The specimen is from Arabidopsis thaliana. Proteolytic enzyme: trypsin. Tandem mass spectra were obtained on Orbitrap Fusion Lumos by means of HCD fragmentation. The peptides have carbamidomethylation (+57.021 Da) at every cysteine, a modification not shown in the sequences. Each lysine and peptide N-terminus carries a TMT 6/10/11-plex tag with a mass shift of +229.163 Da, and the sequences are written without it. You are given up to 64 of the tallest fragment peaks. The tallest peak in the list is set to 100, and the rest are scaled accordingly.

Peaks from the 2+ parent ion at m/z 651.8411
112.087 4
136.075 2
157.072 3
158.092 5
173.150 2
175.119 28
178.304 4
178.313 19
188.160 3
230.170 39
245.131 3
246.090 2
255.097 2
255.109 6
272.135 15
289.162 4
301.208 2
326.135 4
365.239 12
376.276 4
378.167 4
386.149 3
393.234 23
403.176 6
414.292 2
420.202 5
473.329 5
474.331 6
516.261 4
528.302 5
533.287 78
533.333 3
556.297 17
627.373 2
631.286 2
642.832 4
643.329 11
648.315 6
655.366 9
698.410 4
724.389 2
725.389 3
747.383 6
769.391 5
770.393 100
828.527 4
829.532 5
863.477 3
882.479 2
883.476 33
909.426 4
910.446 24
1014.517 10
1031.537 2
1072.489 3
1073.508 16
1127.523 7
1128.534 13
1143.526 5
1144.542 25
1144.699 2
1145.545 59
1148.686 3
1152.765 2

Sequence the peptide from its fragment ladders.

The uncharged mass of the precursor at m/z 651.8411 (2+) is 1301.668 Da.

With water plus a proton (19.018) as the starting point, the y ladder from the C-terminus reads:
y1 175.119: +156.101 = R
y2 289.162: +114.043 = N
y3 420.202: +131.040 = M
y4 533.287: +113.085 = L/I
y5 648.315: +115.028 = D
y6 747.383: +99.068 = V
y7 910.446: +163.063 = Y
Subtracting the last y ion from MH+: 392.23 = Y with the terminal +229.16

b series, reading in from the N-terminus, initial value a proton (1.007):
b1 393.234: +392.227 = Y with the terminal +229.16
b2 556.297: +163.063 = Y
b3 655.366: +99.069 = V
b4 770.393: +115.027 = D
b5 883.476: +113.083 = L/I
b6 1014.517: +131.041 = M
Last b -> MH+ - H2O (whole peptide): 270.15 = a gap consistent with N + R

The peptide in the match is YYVDLMNR, at 1301.664 Da by calculation. The mass differences alone cannot distinguish L from I.

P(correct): 99%
Assignments: 112.087 (immonium R-NH3), 136.075 (immonium Y), 158.092 (y1-NH3), 175.119 (y1), 230.170 (intact tag), 245.131 (internal LM), 246.090 (internal MN), 272.135 (y2-NH3), 289.162 (y2), 365.239 (a1), 378.167 (internal YVD), 393.234 (b1), 403.176 (y3-NH3), 420.202 (y3), 516.261 (y4-NH3), 528.302 (a2), 533.287 (y4), 556.297 (b2), 627.373 (a3), 631.286 (y5-NH3), 642.832 (prec-H2O 2+), 643.329 (prec-NH3 2+), 648.315 (y5), 655.366 (b3), 747.383 (y6), 770.393 (b4), 883.476 (b5), 910.446 (y7), 1014.517 (b6)